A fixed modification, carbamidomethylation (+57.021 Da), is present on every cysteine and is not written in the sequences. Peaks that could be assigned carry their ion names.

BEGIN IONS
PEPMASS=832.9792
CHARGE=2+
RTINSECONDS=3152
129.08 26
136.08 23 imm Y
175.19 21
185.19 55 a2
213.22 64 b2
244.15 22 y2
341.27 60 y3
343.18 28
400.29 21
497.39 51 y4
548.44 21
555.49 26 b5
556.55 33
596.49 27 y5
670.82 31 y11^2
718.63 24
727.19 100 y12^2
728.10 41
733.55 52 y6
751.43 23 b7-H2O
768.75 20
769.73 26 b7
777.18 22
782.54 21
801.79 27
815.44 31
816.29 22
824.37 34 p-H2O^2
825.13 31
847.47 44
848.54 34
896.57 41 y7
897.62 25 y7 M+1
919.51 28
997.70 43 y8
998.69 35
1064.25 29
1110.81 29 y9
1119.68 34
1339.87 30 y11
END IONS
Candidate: LVINDLTYHVRPPK
Est. probability: 0.99
Mods: none | Precursor mass error: +1.7 ppm | Share of listed intensity explained: 56% | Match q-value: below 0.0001 | Observed mass: 1663.944 Da | Order not fixed by the main ion series: L1-V2, N4-D5, P13-K14

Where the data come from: For digestion, trypsin was used. Note that the instrument was Orbitrap Eclipse. Low-resolution MS/MS; allow 0.5 m/z on fragment masses.